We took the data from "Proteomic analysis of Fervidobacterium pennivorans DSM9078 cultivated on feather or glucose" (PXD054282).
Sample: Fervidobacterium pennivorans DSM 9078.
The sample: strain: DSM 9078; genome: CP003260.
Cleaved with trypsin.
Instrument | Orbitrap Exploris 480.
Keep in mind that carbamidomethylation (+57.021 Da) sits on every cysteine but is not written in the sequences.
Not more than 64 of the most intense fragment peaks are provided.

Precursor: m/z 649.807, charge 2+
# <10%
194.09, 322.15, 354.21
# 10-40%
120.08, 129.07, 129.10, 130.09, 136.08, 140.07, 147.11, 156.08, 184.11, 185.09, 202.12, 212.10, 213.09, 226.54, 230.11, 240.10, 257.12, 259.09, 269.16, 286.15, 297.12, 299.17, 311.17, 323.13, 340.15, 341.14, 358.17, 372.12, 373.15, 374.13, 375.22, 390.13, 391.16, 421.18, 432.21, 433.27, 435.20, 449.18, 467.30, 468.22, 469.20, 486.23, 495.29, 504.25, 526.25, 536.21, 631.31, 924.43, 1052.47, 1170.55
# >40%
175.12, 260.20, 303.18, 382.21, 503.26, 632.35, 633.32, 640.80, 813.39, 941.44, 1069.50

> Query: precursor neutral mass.
Evaluating 2 × (m/z − 1.00728) gives 1297.599 Da.

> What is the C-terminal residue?
It is arginine (R).

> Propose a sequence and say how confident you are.
QTQQYFAEQR
Reliability: secure

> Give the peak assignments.
- y1 +R, 175.12
- y2 +Q, 303.18
- y4 +AE, 503.26
- y6 +YF, 813.39
- y7 +Q, 941.44
- y8 +Q, 1069.50
- y9 +T, 1170.55
- b2 +QT, 230.11
- b3 +Q, 358.17
- b4 +Q, 486.23
- y2-NH3, 286.15
- y8-NH3, 1052.47
- y8-H2O^2, 526.25
- b2-H2O, 212.10
- b2-NH3, 213.09
- b3-NH3, 341.14
- b4-H2O, 468.22
- b4-NH3, 469.20
- a2, 202.12
- p-H2O^2, 640.80
- QQ internal, 257.12
- immonium F, 120.08
- immonium Y, 136.08

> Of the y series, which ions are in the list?
y1, y2, y4, y6, y7, y8 and y9.